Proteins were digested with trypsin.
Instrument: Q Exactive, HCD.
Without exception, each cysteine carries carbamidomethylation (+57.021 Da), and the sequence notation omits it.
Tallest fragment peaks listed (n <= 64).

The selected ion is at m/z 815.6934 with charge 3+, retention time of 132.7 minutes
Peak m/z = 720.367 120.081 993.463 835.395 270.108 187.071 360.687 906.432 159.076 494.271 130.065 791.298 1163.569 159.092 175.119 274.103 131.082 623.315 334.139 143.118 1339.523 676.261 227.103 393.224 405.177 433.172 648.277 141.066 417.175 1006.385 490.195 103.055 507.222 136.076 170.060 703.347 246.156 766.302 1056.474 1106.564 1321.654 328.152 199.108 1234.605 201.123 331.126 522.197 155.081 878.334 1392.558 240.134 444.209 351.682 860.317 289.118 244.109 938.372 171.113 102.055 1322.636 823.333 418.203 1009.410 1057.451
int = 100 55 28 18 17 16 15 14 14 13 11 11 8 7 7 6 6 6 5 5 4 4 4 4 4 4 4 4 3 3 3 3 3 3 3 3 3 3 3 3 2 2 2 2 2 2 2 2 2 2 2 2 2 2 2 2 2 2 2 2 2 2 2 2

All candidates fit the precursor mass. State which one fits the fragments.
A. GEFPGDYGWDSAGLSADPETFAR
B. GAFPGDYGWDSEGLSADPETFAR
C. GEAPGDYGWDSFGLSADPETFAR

(A)
b and y ions that find a matching peak: 20 for A, 14 for B and 15 for C.

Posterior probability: 0.99
Matched peaks: 102.06 [imm E] | 120.08 [imm F] | 136.08 [imm Y] | 143.12 [internal GL-28] | 155.08 [internal PG] | 159.08 [a2] | 159.09 [imm W] | 171.11 [internal GL] | 175.12 [y1] | 187.07 [b2] | 199.11 [internal PE-28] | 201.12 [internal LS] | 227.10 [internal PE] | 244.11 [internal GW] | 246.16 [y2] | 270.11 [internal PGD] | 274.10 [internal DSA] | 328.15 [internal PET] | 331.13 [internal DSAG] | 334.14 [b3] | 351.68 [y6-18(2+)] | 360.69 [y6(2+)] | 393.22 [y3] | 417.18 [internal FPGD] | 418.20 [y7(2+)] | 433.17 [internal PGDY] | 490.20 [internal PGDYG] | 494.27 [y4] | 522.20 [internal DYGW] | 623.32 [y5] | 703.35 [y6-17] | 720.37 [y6] | 766.30 [b7] | 823.33 [b8] | 835.40 [y7] | 906.43 [y8] | 993.46 [y9] | 1009.41 [b9] | 1056.47 [y20(2+)] | 1163.57 [y11] | 1234.61 [y12] | 1339.52 [b13]